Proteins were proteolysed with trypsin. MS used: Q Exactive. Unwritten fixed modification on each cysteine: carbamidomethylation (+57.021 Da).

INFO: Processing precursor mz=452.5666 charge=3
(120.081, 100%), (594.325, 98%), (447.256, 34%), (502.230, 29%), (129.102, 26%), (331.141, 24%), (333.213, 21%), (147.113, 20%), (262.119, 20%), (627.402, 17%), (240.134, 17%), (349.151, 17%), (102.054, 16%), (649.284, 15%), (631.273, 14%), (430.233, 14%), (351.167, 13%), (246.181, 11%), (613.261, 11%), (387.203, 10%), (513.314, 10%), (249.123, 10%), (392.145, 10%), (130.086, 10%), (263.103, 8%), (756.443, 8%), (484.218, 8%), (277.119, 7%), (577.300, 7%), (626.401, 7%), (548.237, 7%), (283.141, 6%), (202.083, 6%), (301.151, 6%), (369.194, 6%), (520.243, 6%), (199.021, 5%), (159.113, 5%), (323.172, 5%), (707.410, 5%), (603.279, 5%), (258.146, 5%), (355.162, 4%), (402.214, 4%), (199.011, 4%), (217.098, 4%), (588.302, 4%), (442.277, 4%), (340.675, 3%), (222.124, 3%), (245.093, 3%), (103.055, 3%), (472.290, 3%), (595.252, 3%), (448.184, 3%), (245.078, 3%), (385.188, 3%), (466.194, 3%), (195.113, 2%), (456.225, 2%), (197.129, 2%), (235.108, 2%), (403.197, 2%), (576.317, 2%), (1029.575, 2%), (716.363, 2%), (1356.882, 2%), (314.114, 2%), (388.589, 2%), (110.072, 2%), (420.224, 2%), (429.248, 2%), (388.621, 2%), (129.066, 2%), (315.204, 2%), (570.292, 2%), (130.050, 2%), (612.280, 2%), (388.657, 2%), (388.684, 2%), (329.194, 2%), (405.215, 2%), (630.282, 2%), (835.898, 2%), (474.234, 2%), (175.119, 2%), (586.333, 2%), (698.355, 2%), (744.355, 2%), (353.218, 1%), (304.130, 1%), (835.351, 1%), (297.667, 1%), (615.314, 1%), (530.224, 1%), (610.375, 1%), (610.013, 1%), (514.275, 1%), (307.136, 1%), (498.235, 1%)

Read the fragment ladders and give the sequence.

For precursor m/z 452.5666 and charge 3+: neutral mass 1354.678 Da.

y series, read from the C-terminus, beginning at water plus a proton (19.018):
y1 147.113: +128.095 = K
y2 246.181: +99.068 = V
y3 333.213: +87.032 = S
y4 447.256: +114.043 = N
y5 594.325: +147.069 = F
y6 707.410: +113.085 = L/I
Last y ion to whole peptide (MH+): 648.28 = residues left unassigned

b series, N-terminal end first, starting from the mass of a proton (1.007):
b2 258.146: +257.139 = a gap that may be E + K, or R + T (this step gives no order)
b3 405.215: +147.069 = F
b4 520.243: +115.028 = D
b5 649.284: +129.041 = E

That gives [257.139 Da]FDELFNSVK; these steps do not settle the rest. Mass does not tell L from I, so L stands for either.

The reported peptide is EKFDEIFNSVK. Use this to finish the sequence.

257.139 = EK (calculated 257.138)
The peptide's calculated mass is 1354.677 Da.

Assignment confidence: 0.99
Ions assigned:
102.054 → a1
120.081 → imm(F)
129.102 → y1-H2O
130.086 → y1-NH3
147.113 → y1
202.083 → NS internal
235.108 → FD-CO internal
240.134 → b2-H2O
245.078 → DE internal
246.181 → y2
258.146 → b2
262.119 → FN internal
263.103 → FD internal
283.141 → NSV-H2O internal
297.667 → y5++
301.151 → NSV internal
315.204 → y3-H2O
331.141 → FNS-H2O internal
333.213 → y3
349.151 → FNS internal
387.203 → b3-H2O
392.145 → FDE internal
405.215 → b3
429.248 → y4-H2O
430.233 → y4-NH3
447.256 → y4
502.230 → b4-H2O
520.243 → b4
576.317 → y5-H2O
577.300 → y5-NH3
594.325 → y5
631.273 → b5-H2O
649.284 → b5
707.410 → y6
744.355 → b6-H2O
Another precursor seems to contribute: FEIALGPR (2+), giving y1 175.119, b2 277.119, y3 329.194, y4 442.277, y5 513.314, y6 626.401